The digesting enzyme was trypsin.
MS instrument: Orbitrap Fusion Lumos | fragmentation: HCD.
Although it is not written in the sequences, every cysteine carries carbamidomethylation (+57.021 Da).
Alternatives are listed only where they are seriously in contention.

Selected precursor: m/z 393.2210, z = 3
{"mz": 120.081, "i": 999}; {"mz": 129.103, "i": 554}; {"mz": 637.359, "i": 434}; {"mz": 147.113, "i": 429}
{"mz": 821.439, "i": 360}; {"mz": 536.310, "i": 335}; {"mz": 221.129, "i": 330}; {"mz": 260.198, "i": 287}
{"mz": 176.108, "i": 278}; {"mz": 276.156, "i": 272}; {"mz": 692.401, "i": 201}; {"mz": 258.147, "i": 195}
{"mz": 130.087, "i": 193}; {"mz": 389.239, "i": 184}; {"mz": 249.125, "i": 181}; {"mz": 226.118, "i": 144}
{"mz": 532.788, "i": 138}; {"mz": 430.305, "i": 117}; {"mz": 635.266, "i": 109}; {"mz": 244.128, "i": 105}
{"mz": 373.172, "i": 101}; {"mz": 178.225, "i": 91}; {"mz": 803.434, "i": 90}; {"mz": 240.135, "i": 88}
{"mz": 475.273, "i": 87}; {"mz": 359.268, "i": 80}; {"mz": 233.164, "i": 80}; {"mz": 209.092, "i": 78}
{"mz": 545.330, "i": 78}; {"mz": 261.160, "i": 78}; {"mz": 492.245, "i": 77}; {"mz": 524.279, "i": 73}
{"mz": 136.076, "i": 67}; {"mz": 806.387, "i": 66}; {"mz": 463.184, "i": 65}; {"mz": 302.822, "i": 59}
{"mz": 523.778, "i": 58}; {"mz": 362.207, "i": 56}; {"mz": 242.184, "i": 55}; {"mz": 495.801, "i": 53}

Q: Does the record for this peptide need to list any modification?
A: Negative.

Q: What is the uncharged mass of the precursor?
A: By the relation M = (m/z − 1.00728) × 3, M is 1176.641 Da.

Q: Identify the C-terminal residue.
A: K, lysine.

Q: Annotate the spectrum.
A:
147.113	y1 +K
260.198	y2 +L
359.268	y3 +V
430.305	y4 +A
545.330	y5 +D
692.401	y6 +F
821.439	y7 +E
475.273	y8++ +K
532.788	y9++ +D
129.103	y1-H2O
130.087	y1-NH3
803.434	y7-H2O
523.778	y9-H2O++
524.279	y9-NH3++
240.135	KE-H2O internal
244.128	DK internal
258.147	KE internal
373.172	DKE internal
463.184	EFDA internal
120.081	Imm-F

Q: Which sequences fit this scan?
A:
  IDKEFDAVLK, 99%

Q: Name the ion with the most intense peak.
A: The signal at m/z 120.081 is annotated Imm-F: the immonium ion of phenylalanine.

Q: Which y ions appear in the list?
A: y1, y2, y3, y4, y5, y6, y7, y8 and y9.

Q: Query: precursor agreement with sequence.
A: Using the theoretical m/z of 393.2203, one obtains an error of +1.8 ppm.